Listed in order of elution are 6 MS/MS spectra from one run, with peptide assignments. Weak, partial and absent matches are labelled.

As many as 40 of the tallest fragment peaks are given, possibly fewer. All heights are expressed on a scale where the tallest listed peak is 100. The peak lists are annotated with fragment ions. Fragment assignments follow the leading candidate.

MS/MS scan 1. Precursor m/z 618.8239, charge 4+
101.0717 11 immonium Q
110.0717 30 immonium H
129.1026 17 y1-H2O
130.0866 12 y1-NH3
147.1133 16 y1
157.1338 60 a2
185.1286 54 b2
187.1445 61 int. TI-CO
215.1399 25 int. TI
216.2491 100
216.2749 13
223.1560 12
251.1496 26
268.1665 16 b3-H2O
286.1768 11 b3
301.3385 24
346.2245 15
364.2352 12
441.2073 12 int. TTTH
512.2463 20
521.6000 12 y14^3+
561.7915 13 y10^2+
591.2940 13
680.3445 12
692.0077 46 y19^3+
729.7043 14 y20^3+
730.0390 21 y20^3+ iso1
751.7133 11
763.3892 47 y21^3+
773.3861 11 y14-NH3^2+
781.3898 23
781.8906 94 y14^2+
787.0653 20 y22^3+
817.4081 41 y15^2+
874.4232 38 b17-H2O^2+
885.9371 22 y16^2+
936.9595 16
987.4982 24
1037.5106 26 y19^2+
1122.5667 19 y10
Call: IATITTTHAPSQQGTQETRTTTK (fairly confident)
Formula: C102H174N32O39
Precursor error: +2.0 ppm
Protein: Membrane-associated guanylate kinase, WW and PDZ domain-containing protein 1 (Magi1, Q6RHR9)

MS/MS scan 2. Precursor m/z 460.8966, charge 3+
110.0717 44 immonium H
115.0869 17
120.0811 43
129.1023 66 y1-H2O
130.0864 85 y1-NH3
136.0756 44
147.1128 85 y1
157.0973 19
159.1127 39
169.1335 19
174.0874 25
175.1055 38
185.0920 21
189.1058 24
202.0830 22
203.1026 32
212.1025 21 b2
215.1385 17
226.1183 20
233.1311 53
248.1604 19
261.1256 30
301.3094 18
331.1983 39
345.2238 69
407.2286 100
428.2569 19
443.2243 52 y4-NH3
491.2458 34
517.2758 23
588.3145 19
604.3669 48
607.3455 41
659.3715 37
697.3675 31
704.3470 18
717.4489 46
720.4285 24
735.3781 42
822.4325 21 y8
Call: PNM[Oxidation]VTPGHACPIK (tentative)

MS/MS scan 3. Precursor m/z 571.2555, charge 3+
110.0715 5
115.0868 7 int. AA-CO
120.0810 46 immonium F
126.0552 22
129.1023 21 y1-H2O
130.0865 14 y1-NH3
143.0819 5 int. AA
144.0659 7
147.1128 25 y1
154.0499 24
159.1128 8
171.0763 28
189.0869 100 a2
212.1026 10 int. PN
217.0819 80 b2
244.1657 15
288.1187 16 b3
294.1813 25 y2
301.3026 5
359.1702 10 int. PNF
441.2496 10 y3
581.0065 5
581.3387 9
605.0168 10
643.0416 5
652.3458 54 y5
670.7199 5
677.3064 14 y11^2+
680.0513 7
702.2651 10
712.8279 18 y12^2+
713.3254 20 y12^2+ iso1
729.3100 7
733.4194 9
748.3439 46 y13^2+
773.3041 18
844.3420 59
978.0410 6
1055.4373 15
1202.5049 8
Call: SEAAADREDDPNFFK (confident)
Formula: C73H106N20O28
Precursor error: -2.3 ppm
Protein: Glutamate dehydrogenase 1, mitochondrial (Glud1, P26443)
Peptide ends: one end was not made by the enzyme

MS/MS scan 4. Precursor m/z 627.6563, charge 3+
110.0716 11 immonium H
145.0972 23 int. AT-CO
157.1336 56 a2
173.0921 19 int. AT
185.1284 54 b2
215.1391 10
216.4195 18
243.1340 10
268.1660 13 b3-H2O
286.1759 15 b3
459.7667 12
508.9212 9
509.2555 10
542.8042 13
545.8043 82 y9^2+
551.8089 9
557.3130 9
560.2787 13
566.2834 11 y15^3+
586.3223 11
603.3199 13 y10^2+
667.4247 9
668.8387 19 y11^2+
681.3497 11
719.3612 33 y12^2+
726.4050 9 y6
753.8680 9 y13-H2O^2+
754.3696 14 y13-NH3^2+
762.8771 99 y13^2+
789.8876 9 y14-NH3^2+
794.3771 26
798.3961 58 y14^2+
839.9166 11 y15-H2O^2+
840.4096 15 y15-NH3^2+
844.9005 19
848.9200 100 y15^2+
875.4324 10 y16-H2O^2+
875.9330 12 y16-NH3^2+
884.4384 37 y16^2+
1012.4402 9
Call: LATASTMDHARHGFLPR (confident)
Formula: C81H129N27O23S
Precursor error: -0.2 ppm
Protein: Myelin basic protein (Mbp, P04370)
Peptide ends: one end was not made by the enzyme

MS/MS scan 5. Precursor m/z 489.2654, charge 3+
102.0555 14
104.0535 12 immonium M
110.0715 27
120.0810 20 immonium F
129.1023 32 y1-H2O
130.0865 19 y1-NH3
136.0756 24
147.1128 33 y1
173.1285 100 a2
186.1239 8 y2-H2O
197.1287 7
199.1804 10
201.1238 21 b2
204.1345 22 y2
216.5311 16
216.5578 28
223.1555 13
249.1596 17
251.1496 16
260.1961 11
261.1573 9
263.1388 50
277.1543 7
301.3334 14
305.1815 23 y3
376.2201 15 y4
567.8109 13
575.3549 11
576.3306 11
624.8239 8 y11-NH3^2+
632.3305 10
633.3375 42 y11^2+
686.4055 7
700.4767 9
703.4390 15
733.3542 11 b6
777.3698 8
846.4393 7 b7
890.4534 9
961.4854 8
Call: SLNFRDIMLATGK (confident)
Formula: C64H108N18O19S
Precursor error: -1.0 ppm
Protein: Fatty acid synthase (Fasn, P19096)
Peptide ends: one end was not made by the enzyme

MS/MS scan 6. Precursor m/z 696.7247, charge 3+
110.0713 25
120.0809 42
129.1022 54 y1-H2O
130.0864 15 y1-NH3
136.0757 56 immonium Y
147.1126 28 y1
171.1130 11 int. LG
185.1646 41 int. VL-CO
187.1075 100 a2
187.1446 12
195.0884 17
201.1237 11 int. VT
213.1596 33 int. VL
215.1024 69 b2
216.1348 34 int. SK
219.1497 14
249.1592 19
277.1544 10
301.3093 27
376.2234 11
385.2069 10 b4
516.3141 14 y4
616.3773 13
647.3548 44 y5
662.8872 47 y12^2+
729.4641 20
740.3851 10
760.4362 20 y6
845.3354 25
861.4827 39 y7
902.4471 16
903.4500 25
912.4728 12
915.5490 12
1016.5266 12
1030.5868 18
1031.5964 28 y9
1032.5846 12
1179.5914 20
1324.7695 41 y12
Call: DVLGYSKPPVAVTLMQQLK picked at isotope +1 (confident)
Formula: C95H159N23O27S
Protein: D-2-hydroxyglutarate dehydrogenase, mitochondrial (D2hgdh, Q8CIM3)

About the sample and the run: Taxon: Mus musculus. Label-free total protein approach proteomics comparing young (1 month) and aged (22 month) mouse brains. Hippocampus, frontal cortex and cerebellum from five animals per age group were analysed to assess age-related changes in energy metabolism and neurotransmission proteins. Sample details: strain: C57BL/10J; extract: SDS lysate, MED FASP LysC and trypsin digest. Proteins were digested with trypsin. Run on Q Exactive HF, fragmented with HCD.